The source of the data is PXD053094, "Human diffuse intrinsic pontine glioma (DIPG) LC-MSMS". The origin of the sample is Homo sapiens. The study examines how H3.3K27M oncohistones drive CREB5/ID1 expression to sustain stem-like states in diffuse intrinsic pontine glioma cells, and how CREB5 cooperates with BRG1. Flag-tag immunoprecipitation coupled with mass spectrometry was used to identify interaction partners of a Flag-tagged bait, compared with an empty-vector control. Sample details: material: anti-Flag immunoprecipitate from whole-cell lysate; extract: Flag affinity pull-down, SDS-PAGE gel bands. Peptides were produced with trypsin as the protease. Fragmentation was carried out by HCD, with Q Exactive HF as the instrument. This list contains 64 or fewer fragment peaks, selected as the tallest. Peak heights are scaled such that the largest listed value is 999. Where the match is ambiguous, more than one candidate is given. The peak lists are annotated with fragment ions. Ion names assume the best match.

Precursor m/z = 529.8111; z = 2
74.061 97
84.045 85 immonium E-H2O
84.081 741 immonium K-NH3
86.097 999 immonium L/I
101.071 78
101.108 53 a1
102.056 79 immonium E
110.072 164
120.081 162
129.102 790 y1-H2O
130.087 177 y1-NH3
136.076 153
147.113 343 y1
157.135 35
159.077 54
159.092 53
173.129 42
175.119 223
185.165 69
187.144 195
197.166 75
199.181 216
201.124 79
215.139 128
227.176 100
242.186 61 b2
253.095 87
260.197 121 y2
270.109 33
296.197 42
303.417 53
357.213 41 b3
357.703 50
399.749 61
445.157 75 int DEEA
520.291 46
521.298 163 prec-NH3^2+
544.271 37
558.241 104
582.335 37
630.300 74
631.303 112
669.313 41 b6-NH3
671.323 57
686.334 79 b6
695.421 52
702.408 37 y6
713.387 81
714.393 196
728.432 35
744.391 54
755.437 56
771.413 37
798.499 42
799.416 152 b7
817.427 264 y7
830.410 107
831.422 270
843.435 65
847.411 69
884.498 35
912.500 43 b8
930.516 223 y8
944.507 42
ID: KLDEEALLK (almost certain)
Mods: none
Monoisotopic mass: 1057.6019 Da
Error: +5.4 ppm
Explained intensity: 54%
Protein match: U4/U6.U5 tri-snRNP-associated protein 1 (SART1, O43290)
Position in protein: 749-757
Measured neutral mass: 1057.608 Da
Residues the ladder does not order: E4-A6